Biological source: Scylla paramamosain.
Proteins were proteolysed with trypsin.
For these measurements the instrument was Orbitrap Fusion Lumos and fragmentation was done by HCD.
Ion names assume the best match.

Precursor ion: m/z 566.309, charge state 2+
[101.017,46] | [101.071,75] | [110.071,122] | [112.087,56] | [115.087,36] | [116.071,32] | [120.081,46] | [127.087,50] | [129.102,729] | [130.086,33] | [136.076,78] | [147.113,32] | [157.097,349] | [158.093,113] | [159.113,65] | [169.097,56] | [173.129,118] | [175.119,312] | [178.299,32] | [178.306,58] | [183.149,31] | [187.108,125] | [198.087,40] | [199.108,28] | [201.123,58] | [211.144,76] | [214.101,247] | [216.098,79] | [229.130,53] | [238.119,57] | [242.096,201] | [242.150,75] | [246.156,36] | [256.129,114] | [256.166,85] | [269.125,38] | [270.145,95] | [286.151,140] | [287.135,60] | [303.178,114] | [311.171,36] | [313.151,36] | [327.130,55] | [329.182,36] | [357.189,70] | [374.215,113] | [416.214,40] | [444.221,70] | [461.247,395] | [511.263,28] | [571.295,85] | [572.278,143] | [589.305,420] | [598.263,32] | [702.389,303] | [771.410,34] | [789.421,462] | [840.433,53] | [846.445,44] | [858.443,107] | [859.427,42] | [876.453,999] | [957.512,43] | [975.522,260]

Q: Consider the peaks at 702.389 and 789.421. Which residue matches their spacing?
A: The interval measures 87.032 and matches serine (S), residue mass 87.032.

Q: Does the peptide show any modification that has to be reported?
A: No, none to report.

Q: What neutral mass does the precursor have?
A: Result 1130.603 Da; calc: (m/z − 1.00728) × 2.

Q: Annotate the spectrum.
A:
175.119 → y1 +R
246.156 → y2 +A
303.178 → y3 +G
374.215 → y4 +A
461.247 → y5 +S
589.305 → y6 +Q
702.389 → y7 +L
789.421 → y8 +S
876.453 → y9 +S
975.522 → y10 +V
157.097 → b2 +GV
256.166 → b3 +V
158.093 → y1-NH3
229.130 → y2-NH3
286.151 → y3-NH3
357.189 → y4-NH3
444.221 → y5-NH3
571.295 → y6-H2O
572.278 → y6-NH3
771.410 → y8-H2O
858.443 → y9-H2O
859.427 → y9-NH3
129.102 → a2
159.113 → int(VS-CO)
169.097 → int(VS-H2O)
173.129 → int(SL-CO)
187.108 → int(VS)
198.087 → int(QS-H2O)
201.123 → int(SL)
216.098 → int(QS)
242.150 → int(LQ)
269.125 → int(QSA-H2O)
287.135 → int(QSA)
311.171 → int(SLQ-H2O)
329.182 → int(SLQ)
416.214 → int(SSLQ)
101.071 → imm. Q
112.087 → imm. R-NH3

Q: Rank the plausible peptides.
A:
#1 GVVSSLQSAGAR (0.99)